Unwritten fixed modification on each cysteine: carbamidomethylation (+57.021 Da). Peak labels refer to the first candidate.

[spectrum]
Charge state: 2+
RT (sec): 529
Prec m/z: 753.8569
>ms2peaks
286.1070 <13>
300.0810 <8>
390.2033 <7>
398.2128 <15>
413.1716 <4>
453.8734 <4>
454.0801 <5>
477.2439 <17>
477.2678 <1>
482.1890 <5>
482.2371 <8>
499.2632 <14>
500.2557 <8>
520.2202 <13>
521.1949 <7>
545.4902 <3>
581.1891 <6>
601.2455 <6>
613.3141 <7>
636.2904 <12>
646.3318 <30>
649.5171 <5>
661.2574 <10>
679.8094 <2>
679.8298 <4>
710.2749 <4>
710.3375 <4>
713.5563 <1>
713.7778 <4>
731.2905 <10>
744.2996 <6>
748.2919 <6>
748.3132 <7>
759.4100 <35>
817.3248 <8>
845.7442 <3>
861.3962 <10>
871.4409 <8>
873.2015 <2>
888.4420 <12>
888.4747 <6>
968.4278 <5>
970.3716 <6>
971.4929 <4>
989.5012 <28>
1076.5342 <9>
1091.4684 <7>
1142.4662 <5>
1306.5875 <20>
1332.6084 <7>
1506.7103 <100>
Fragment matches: y3 +NHK at 398.21 | y4 +T at 499.26 | y5 +F at 646.33 | y6 +L at 759.41 | y7 +E at 888.44 | y8 +T at 989.50 | y9 +S at 1076.53 | y11 +DD at 1306.59 | y12(2+) +L at 710.34 | b7 at 748.29 | y4-NH3 at 482.24 | y7-NH3 at 871.44 | y8-H2O at 971.49 | b4-H2O at 413.17 | b6-H2O at 601.25 | b10-H2O at 1091.47 | precursor at 1506.71 | int. ELF at 390.20
Proposed peptides:
1) SLDDSTELFTNHK [confident]
PTMs: none
Error: -0.4 ppm
Share of listed intensity explained: 60%
Backbone bonds with an ion: 9 of 12
From protein: Protein PTHB1 (Bbs9, Q811G0)
Residues: 854-866
Residues the ladder does not order: N11-K13

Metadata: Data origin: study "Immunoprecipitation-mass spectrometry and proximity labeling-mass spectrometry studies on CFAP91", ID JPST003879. Species: Mus musculus. Sample conditions: method: nanoLC-MS/MS, timsTOF Pro. Proteins were cut into peptides with trypsin.